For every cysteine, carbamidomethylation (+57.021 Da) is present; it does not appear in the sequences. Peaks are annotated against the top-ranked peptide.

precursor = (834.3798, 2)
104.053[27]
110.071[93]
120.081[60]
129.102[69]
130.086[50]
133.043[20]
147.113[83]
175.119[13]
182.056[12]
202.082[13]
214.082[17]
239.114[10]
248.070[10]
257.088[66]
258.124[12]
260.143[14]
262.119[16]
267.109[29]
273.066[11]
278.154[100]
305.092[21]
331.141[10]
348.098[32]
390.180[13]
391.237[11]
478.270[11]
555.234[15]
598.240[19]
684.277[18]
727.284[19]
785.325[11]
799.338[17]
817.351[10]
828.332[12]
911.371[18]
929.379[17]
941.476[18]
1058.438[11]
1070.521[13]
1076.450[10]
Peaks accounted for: 147.113 (y1 +K); 278.154 (y2 +M); 391.237 (y3 +I); 478.270 (y4 +S); 941.476 (y8); 1070.521 (y9 +E); 348.098 (b3 +[+43.0058]-SCG); 598.240 (b5 +IH); 727.284 (b6 +E); 828.332 (b7 +T); 929.379 (b8 +T); 1076.450 (b9 +F); 129.102 (y1-H2O); 130.086 (y1-NH3); 260.143 (y2-H2O); 273.066 (b2-H2O); 911.371 (b8-H2O); 1058.438 (b9-H2O); 202.082 (int NS); 239.114 (int HE-CO); 262.119 (int FN); 267.109 (int HE); 104.053 (imm. M); 110.071 (imm. H); 120.081 (imm. F); 133.043 (imm. C(cam))
Proposed sequence: [+43.0058]-SCGIHETTFNSIMK (0.99)
Theoretical neutral mass: 1666.7443 Da | Precursor error: +0.4 ppm | Matched intensity: 76% | Observed mass: 1666.745 Da

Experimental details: Derived from Homo sapiens. Recorded for this sample: clinical group: histologically normal; time: adult; material: monocytes; extract: basic reversed-phase peptide fractionation; method: basic reversed-phase fractionation, LTQ Orbitrap Velos; fraction: 12. Fragmentation technique: HCD.